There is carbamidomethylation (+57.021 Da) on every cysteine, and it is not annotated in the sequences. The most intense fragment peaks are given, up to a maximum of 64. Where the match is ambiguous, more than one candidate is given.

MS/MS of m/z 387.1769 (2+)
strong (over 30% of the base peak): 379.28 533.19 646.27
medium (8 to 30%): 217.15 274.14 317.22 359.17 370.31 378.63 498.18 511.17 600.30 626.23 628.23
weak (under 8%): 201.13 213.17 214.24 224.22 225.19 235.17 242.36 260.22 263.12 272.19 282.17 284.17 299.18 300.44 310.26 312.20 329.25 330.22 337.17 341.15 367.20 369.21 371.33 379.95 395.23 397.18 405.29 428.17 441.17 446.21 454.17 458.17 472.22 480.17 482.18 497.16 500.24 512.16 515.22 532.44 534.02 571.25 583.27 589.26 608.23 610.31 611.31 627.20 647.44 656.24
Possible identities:
* FDGSGYK, probability 0.90
Modifications: none
Intensity explained: 12%
Bond coverage: 5 of 6
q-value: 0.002
Protein match: DNA gyrase subunit B (gyrB, P05652)
Neutral mass: 772.339 Da
Stretches of unproven order: Y6-K7
Fragment assignments:
626.23: y6
511.17: y5
446.21: b5-H2O
235.17: a2
367.20: y3
608.23: y6-H2O
263.12: b2
310.26: y2
454.17: y4
512.16: y5 M+1

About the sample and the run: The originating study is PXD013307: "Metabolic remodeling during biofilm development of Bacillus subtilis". The sample analysed here came from Bacillus subtilis subsp. subtilis NCIB 3610 = ATCC 6051 = DSM 10. Conditions of this sample: strain: NCIB 3610; material: pellicle biofilm cells; time: 28 h. Enzyme used for proteolysis: trypsin. Note that fragmentation was by HCD. Fragment m/z values are accurate only to about 0.5.